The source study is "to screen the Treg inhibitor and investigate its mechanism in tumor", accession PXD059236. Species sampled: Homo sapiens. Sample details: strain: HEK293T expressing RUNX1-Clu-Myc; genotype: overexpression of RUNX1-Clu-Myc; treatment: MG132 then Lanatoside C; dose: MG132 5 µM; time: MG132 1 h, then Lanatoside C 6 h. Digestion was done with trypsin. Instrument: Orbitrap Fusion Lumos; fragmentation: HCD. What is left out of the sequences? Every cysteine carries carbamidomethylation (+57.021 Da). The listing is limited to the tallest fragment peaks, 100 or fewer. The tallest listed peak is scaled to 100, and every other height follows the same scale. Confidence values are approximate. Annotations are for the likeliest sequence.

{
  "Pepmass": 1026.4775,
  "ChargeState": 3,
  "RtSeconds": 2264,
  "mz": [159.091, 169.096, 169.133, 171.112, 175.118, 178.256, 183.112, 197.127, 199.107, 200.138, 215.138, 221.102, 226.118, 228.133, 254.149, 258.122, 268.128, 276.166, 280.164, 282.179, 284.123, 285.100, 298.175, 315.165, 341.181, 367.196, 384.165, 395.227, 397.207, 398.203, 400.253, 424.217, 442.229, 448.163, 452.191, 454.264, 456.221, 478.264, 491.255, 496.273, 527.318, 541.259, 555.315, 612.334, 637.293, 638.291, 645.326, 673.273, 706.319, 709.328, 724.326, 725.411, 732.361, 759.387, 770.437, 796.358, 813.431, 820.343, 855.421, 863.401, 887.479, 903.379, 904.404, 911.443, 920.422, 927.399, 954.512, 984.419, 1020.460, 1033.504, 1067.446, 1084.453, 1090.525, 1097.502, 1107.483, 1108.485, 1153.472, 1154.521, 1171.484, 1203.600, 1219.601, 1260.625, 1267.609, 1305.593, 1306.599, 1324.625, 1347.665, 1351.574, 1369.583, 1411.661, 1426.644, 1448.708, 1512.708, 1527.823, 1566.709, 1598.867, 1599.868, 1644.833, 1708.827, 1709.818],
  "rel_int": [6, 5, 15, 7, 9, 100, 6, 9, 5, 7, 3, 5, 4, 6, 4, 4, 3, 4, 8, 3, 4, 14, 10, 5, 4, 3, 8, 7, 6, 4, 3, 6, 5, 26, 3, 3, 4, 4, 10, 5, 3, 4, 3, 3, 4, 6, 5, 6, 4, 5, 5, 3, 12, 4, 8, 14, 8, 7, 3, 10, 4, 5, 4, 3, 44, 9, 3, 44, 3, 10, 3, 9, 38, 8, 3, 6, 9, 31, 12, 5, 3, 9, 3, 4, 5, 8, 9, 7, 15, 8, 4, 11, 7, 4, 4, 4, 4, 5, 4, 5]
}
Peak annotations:
* 175.118 = y1
* 276.166 = y2
* 491.255 = y5
* 638.291 = y6
* 709.328 = y7
* 796.358 = y8
* 927.399 = y9
* 984.419 = y10
* 1097.502 = y11
* 1154.521 = y12
* 1267.609 = y13
* 1324.625 = y14
* 1411.661 = y15
* 1512.708 = y16
* 1708.827 = y18
* 285.100 = b2
* 448.163 = b3
* 673.273 = b6
* 820.343 = b7
* 1084.453 = b9
* 1171.484 = b10
* 1369.583 = b12
* 645.326 = y7-CH4SO
* 732.361 = y8-CH4SO
* 863.401 = y9-CH4SO
* 920.422 = y10-CH4SO
* 1033.504 = y11-CH4SO
* 1090.525 = y12-CH4SO
* 1260.625 = y14-CH4SO
* 1347.665 = y15-CH4SO
* 1448.708 = y16-CH4SO
* 1644.833 = y18-CH4SO
* 221.102 = b2-CH4SO
* 384.165 = b3-CH4SO
* 903.379 = b8-H2O
* 452.191 = b8-H2O++
* 1107.483 = b10-CH4SO
* 1153.472 = b10-H2O
* 1305.593 = b12-CH4SO
* 1351.574 = b12-H2O
* 1020.460 = p-H2O+++
* 226.118 = internal PGA
* 228.133 = internal GIG
* 280.164 = internal TPV-H2O
* 298.175 = internal TPV
* 315.165 = internal SGIG
* 395.227 = internal PTPV
* 442.229 = internal PVTSG
* 496.273 = internal PTPVT
* 555.315 = internal PVTSGI
* 637.293 = internal PGAFTY
* 1306.599 = b12-CH4SO M+1
* 1709.818 = y18 M+1
ID: M(+15.99)HYPGAFTYSPTPVTSGIGIGMSAM(+15.99)GSATR, 99%
Mods: oxidation on M1 and oxidation on M25
Theoretical neutral mass: 3076.4093 Da
Precursor error: +0.5 ppm
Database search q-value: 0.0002
From protein: Runt-related transcription factor 1 (RUNX1, Q01196)
Species: Homo sapiens
Measured neutral mass: 3076.411 Da
Stretches of unproven order: M1-H2, P4-A6, T8-Y9, P11-T12, P13-V14, G26-A28